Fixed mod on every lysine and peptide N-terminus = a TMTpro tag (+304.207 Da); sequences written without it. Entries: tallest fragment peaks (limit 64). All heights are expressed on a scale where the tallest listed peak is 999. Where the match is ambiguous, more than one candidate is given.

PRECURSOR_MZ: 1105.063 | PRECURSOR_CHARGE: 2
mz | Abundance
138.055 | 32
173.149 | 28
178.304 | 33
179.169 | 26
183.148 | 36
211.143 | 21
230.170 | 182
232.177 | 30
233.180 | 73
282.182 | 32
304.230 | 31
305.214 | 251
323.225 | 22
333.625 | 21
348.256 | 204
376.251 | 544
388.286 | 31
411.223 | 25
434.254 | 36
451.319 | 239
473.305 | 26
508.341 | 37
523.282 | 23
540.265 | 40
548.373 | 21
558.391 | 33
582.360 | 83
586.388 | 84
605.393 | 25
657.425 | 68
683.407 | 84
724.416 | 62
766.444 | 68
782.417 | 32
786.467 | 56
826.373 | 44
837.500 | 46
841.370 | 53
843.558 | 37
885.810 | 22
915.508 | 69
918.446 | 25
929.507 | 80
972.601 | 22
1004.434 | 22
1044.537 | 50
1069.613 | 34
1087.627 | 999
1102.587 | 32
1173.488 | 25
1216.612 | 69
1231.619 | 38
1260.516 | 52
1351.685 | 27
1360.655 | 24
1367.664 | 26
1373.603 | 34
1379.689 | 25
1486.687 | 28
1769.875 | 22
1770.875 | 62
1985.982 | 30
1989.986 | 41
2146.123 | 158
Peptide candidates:
- APLAEEWDYM(ox)TMK (0.99)
Modified residues: oxidation on M10
Matched intensity: 45%
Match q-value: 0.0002
Stretches of unproven order: W7-D8
Fragment annotation: 282.18 (int. PLA) | 305.21 (cleaved tag) | 348.26 (a(1)) | 376.25 (b(1)) | 411.22 (int. PLAE) | 451.32 (y(1)) | 473.31 (b(2)) | 540.27 (int. PLAEE) | 558.39 (a(3)) | 582.36 (y(2)) | 586.39 (b(3)) | 657.43 (b(4)) | 683.41 (y(3)) | 766.44 (y(4)-CH4SO) | 786.47 (b(5)) | 915.51 (b(6)) | 929.51 (y(5)-CH4SO) | 1044.54 (y(6)-CH4SO) | 1216.61 (b(8)) | 1351.69 (a(9)) | 1379.69 (b(9)) | 1769.88 (y(12)-CH4SO)

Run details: This sample is of Mus musculus origin. Sample conditions: strain: C57BL/6J; genotype: wild type; mixed in run: ages 6, 15, 24 and 30 months. Peptides were generated by digestion with trypsin. Spectra from Orbitrap Fusion Lumos.